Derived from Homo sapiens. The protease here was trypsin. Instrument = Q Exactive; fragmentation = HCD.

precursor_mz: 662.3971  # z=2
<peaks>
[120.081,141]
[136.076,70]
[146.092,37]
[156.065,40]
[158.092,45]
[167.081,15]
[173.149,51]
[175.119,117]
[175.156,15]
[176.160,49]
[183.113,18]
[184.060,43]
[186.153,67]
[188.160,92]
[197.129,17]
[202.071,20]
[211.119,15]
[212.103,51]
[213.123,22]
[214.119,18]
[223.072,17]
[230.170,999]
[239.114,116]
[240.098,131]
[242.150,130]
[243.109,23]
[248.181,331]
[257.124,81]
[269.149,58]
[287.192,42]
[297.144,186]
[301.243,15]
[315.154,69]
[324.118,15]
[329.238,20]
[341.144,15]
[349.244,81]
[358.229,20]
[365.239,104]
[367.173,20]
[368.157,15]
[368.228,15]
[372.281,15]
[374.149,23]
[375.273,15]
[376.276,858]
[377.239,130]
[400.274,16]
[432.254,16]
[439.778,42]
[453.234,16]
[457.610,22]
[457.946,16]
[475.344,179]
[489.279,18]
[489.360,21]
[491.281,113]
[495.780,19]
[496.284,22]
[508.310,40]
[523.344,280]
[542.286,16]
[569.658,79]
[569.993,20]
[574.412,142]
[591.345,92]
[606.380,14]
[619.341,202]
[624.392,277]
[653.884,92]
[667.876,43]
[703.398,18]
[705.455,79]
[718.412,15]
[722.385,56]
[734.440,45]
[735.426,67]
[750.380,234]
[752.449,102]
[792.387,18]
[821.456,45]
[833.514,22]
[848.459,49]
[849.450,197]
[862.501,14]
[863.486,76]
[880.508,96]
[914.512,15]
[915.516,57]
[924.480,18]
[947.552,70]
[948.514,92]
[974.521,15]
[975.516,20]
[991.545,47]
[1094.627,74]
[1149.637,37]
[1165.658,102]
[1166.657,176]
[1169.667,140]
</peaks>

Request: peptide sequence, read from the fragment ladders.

The neutral mass is 1322.780 Da for the 2+ precursor at m/z 662.3971.

The y ions, taken from the C-terminus, build up from water plus a proton (19.018):
y1 376.276: +357.258 = K(+229.16)
y2 475.344: +99.068 = V
y3 574.412: +99.068 = V
y4 705.455: +131.043 = M
y5 833.514: +128.059 = Q
y6 947.552: +114.038 = N
Taking the last y ion from MH+ leaves 376.23 = F with the terminal +229.16

b ladder, starting at 1.007 for a proton, read from the N-terminus:
b1 377.239: +376.232 = F with the terminal +229.16
b2 491.281: +114.042 = N
b3 619.341: +128.060 = Q
b4 750.380: +131.039 = M
b5 849.450: +99.070 = V
b6 948.514: +99.064 = V
Final b -> MH+ less water: 357.26 = K(+229.16)

The match is the peptide [TMT6plex]-FNQMVVK[TMT6plex]. Its calculated mass is 1322.779 Da.

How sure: confident, 99%
Annotated peaks: [(230.170, "intact tag"), (376.276, "y1"), (750.380, "b4"), (619.341, "b3"), (849.450, "b5"), (475.344, "y2"), (574.412, "y3"), (120.081, "imm F"), (377.239, "b1"), (491.281, "b2"), (948.514, "b6"), (591.345, "a3"), (653.884, "p-NH3^2"), (349.244, "a1"), (705.455, "y4"), (947.552, "y6"), (722.385, "a4"), (821.456, "a5"), (374.149, "int NQM"), (833.514, "y5")]